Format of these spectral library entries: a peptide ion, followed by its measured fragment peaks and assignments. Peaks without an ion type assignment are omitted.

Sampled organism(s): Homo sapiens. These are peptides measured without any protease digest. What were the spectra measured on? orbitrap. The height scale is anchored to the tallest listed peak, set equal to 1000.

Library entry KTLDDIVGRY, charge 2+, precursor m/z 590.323
84.082 [1000] <imm. K-NH3> / 86.097 [241] <imm. L/I> / 101.108 [86] <a1> / 136.076 [530] <imm. Y> /
182.082 [286] <y1> / 212.139 [38] <b2-H2O> / 395.202 [60] <y3> / 494.275 [138] <y4> /
607.358 [165] <y5> / 722.385 [222] <y6> / 837.411 [241] <y7> / 950.500 [420] <y8> /
1033.535 [67] <y9-H2O> / 1051.542 [448] <y9>
Confidence: high

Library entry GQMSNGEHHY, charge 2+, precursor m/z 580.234
84.044 [37] <imm. E-H2O> / 104.053 [108] <imm. M> / 110.072 [144] <imm. H> / 136.076 [80] <imm. Y> /
169.061 [413] <b2-NH3> / 182.082 [36] <y1> / 186.088 [1000] <b2> / 191.086 [27] <int(MS-CO)> /
219.080 [27] <int(MS)> / 275.126 [61] <int(HH)> / 317.128 [45] <b3> / 319.141 [233] <y2> /
456.201 [157] <y3> / 575.230 [26] <b6> / 642.269 [130] <y5> / 739.279 [28] <y6-NH3> /
756.308 [193] <y6> / 825.325 [52] <y7-H2O> / 826.318 [39] <y7-NH3> / 843.337 [482] <y7> /
956.363 [44] <y8-H2O> / 974.380 [463] <y8>
Confidence: high

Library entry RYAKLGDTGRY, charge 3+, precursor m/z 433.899
112.087 [51] <imm. R-NH3> / 136.076 [326] <imm. Y> / 143.118 [33] <int(LG-CO)> / 171.113 [45] <int(LG)> /
182.082 [78] <y1> / 292.177 [37] <a2> / 303.146 [30] <b2-NH3> / 320.171 [54] <b2> /
321.158 [42] <y2-NH3> / 363.214 [193] <a3> / 391.209 [280] <b3> / 395.206 [76] <y3> /
496.252 [662] <y4> / 502.278 [135] <b4-NH3> / 519.306 [888] <b4> / 604.392 [155] <a5> /
611.275 [212] <y5> / 614.377 [244] <b5-H2O> / 632.390 [181] <b5> / 650.290 [51] <y6-H2O> /
668.301 [1000] <y6> / 781.387 [171] <y7> / 804.435 [44] <b7> / 1299.687 [831] <prec>
Confidence: high

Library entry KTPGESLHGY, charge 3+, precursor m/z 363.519
84.045 [517] <imm. E-H2O> / 84.082 [1000] <imm. K-NH3> / 86.097 [500] <imm. L/I> / 102.056 [692] <imm. E> /
110.072 [693] <imm. H> / 136.076 [900] <imm. Y> / 155.081 [80] <int(PG)> / 173.129 [68] <int(SL-CO)> /
182.082 [74] <y1> / 195.088 [173] <int(HG)> / 201.124 [67] <int(SL)> / 212.140 [93] <b2-H2O> /
230.150 [171] <b2> / 251.151 [204] <int(LH)> / 256.129 [92] <int(TPG)> / 284.124 [281] <int(PGE)> /
299.208 [288] <a3> / 320.172 [114] <int(SLH-H2O)> / 338.183 [215] <int(SLH)> / 366.215 [151] <b4-H2O> /
367.199 [134] <b4-NH3> / 376.163 [584] <y3> / 384.224 [187] <b4> / 489.246 [139] <y4> /
576.279 [285] <y5> / 687.310 [115] <y6-H2O> / 1088.537 [215] <prec>
Confidence: high